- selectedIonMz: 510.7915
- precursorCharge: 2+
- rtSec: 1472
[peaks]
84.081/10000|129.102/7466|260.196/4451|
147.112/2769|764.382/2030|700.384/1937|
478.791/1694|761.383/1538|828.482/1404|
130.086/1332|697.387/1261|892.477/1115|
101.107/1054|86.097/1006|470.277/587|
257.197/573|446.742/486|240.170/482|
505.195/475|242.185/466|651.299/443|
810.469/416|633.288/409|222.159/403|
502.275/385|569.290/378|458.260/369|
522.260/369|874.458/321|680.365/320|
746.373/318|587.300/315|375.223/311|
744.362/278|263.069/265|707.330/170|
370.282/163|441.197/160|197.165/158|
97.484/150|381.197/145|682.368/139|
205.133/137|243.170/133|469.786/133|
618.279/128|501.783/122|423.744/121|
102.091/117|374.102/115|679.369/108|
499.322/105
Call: KKLEM(+15.99)DLK
Match confidence: 99%
Formula: C44H81N11O14S | Calculated mass: 1019.5685 Da | Cleavages seen: 7 of 7 | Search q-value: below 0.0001 | Protein match: Myosin-9 (Myh9, Q8VDD5) | Organism: Mus musculus | Neutral mass: 1019.568 Da | Residues the ladder does not order: none
Annotation: 147.112 -> y1; 260.196 -> y2; 375.223 -> y3; 522.260 -> y4; 651.299 -> y5; 764.382 -> y6; 892.477 -> y7; 446.742 -> y7 2+; 257.197 -> b2; 370.282 -> b3; 499.322 -> b4; 761.383 -> b6; 381.197 -> b6 2+; 874.458 -> b7; 129.102 -> y1-H2O; 130.086 -> y1-NH3; 242.185 -> y2-H2O; 243.170 -> y2-NH3; 458.260 -> y4-CH4SO; 587.300 -> y5-CH4SO; 633.288 -> y5-H2O; 700.384 -> y6-CH4SO; 746.373 -> y6-H2O; 828.482 -> y7-CH4SO; 240.170 -> b2-NH3; 697.387 -> b6-CH4SO; 744.362 -> b6-NH3; 810.469 -> b7-CH4SO; 101.107 -> a1; 478.791 -> p-CH4SO 2+; 501.783 -> p-H2O 2+; 502.275 -> p-NH3 2+; 263.069 -> int. M(+15.99)D; 505.195 -> int. LEM(+15.99)D; 84.081 -> imm. K-NH3; 86.097 -> imm. L/I

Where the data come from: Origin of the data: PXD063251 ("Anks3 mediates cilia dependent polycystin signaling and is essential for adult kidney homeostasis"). The biological material was derived from Mus musculus. Experimental condition: strain: Pkd1 flox/flox; Pax8rtTA; TetOCre; material: primary kidney cell culture; extract: anti-Anks3 immunoprecipitate, 75 kDa gel band. Proteins were proteolysed with trypsin. The spectra were recorded on Q Exactive Plus.